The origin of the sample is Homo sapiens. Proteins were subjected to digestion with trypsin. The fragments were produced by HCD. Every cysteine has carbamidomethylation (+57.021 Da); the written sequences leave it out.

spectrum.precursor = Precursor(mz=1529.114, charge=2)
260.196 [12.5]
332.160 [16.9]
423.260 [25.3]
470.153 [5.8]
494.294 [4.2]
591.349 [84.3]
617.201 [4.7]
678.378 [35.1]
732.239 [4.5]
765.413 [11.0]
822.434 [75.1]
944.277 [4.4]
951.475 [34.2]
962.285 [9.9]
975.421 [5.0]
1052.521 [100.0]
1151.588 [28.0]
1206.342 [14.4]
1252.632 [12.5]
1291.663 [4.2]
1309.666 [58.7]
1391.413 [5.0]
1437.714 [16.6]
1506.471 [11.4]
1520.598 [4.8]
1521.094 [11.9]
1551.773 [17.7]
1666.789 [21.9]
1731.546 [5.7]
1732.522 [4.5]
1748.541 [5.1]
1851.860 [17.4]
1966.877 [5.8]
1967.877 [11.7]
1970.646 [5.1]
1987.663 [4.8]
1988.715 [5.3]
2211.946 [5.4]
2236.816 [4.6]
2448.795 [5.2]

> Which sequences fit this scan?
GEADDEDDDEDGQDNQGTVTEGSSPAYLK
Assignment confidence: very strong
Runners-up: none close

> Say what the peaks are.
y2	260.196
internal PAY	332.160
y3	423.260
b5-H2O	470.153
y4	494.294
y5	591.349
b6	617.201
y6	678.378
b7	732.239
y7	765.413
y8	822.434
b9-H2O	944.277
y9	951.475
b9	962.285
y19-NH3^2	975.421
y10	1052.521
y11	1151.588
b11	1206.342
y12	1252.632
y13-H2O	1291.663
y13	1309.666
b13	1391.413
y14	1437.714
b14	1506.471
parent-NH3^2	1520.598
parent-NH3^2 isotope	1521.094
y15	1551.773
y16	1666.789
b16-NH3	1731.546
b16	1748.541
y18	1851.860
y19	1966.877
y19 isotope	1967.877
b19-H2O	1987.663

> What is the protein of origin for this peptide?
Protein polybromo-1 (PBRM1, Q86U86), residues 155 to 183.

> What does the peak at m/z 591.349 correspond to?
Ion y5 is the peak at m/z 591.349: the last 5 residues (PAYLK), charge 1+.

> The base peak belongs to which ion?
m/z 1052.521 represents y10, namely the last 10 residues (TEGSSPAYLK), charge 1+.

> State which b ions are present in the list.
b6, b7, b9, b11, b13, b14 and b16.